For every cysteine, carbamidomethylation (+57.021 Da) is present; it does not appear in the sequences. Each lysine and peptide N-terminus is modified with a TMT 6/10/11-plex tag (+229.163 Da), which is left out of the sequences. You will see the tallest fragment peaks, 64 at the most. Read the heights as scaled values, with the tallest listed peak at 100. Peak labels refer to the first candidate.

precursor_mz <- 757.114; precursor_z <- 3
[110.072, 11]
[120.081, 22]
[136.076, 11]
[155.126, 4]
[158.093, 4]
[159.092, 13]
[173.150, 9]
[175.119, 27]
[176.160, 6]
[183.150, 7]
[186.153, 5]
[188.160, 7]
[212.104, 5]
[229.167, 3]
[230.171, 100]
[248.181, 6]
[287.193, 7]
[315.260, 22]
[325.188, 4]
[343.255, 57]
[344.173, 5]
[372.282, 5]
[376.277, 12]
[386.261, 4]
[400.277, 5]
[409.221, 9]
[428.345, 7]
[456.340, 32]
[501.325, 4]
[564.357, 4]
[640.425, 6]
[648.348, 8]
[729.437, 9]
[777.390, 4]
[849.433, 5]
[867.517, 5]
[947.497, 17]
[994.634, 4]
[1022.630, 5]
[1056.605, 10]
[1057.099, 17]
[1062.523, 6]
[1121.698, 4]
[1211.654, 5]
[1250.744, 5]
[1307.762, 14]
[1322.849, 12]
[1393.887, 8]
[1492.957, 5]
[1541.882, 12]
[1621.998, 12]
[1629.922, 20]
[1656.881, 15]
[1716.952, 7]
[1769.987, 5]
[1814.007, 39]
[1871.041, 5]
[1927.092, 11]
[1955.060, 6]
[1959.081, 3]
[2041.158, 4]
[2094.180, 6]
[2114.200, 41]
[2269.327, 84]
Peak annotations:
ion	m/z
y1-NH3	158.093
imm(W)	159.092
y1	175.119
tag ion	230.171
a1	315.260
b1	343.255
y2-NH3	344.173
a2	428.345
b2	456.340
b4	640.425
y5	648.348
y6	777.390
int(PSPLKD)	867.517
y8	947.497
y9	1062.523
b8	1322.849
b9	1393.887
b10	1492.957
b11	1621.998
y12	1629.922
y13	1716.952
y14	1814.007
y15	1927.092
precursor	2269.327
Potential peptides: {"LLPSPLKDAVEVSTWR": 0.99}
PTMs: only the fixed ones
Matched intensity: 61%
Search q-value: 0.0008
Source protein: Integrator complex subunit 9 (INTS9, Q9NV88)
Residues: 164-179
Species: Homo sapiens
Neutral mass: 2268.320 Da
Residues the ladder does not order: P5-K7, V12-W15

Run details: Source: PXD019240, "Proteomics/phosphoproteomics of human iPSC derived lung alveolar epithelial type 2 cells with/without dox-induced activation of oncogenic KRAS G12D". Sample species: Homo sapiens. The sample: strain: iPSC line with NKX2-1 GFP and SFTPC tdTomato reporters; material: iPSC-derived alveolar epithelial type 2 cells; genotype: doxycycline-inducible KRAS G12D in AAVS1; extract: whole proteome; tmt mix: doxycycline vs vehicle. The digestion used trypsin. The instrument was Q Exactive HF-X. These are deconvoluted peaks, so an ion of higher charge, the precursor included, can appear at its 1+ m/z.